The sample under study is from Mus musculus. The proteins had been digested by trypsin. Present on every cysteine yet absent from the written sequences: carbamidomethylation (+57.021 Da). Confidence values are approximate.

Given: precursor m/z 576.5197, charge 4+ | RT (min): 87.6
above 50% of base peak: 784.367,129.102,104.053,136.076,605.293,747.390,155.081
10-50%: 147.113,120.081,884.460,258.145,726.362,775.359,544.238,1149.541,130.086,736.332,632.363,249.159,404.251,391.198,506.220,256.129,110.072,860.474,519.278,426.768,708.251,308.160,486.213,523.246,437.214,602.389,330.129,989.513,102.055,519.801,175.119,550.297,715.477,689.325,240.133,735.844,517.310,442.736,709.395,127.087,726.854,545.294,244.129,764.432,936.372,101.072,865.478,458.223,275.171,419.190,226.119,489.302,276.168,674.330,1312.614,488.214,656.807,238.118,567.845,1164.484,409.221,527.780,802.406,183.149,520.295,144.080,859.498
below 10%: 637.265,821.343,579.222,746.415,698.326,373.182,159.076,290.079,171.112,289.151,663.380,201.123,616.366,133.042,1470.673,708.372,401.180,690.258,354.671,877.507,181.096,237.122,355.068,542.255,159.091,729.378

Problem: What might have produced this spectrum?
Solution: FKDDVMPGTYCEIDLDKEK
Match confidence: confident, 99%
Next best: none in contention

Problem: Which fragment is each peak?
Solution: y1 +K at 147.113 | y3 +KE at 404.251 | y4 +D at 519.278 | y5 +L at 632.363 | y6 +D at 747.390 | y7 +I at 860.474 | y8 +E at 989.513 | y9 +C at 1149.541 | y10 +Y at 1312.614 | y10++ at 656.807 | y12 +GT at 1470.673 | y12++ at 735.844 | y13++ +P at 784.367 | y13+++ at 523.246 | b2 +FK at 276.168 | b3 +D at 391.198 | b4 +D at 506.220 | b5 +V at 605.293 | b6 +M at 736.332 | y1-H2O at 129.102 | y1-NH3 at 130.086 | y2-H2O at 258.145 | y6-H2O at 729.378 | y11-H2O++ at 698.326 | y13-H2O++ at 775.359 | b3-H2O at 373.182 | b4-H2O at 488.214 | internal PG-CO at 127.087 | internal PG at 155.081 | internal GT at 159.076 | internal PGT-H2O at 238.118 | internal KD at 244.129 | internal PGT at 256.129 | internal CE at 290.079 | internal DDV at 330.129 | internal PGTY at 419.190 | internal KDDV at 458.223 | internal PGTYC at 579.222 | immonium E at 102.055 | immonium M at 104.053 | immonium F at 120.081 | immonium C(cam) at 133.042 | immonium Y at 136.076

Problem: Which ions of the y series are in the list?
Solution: y1, y3, y4, y5, y6, y7, y8, y9, y10, y12 and y13.

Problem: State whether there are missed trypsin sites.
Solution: Yes, 2: after K2 and K17.

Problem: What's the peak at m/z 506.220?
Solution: It is b4 at m/z 506.220: the first 4 residues (FKDD), charge 1+.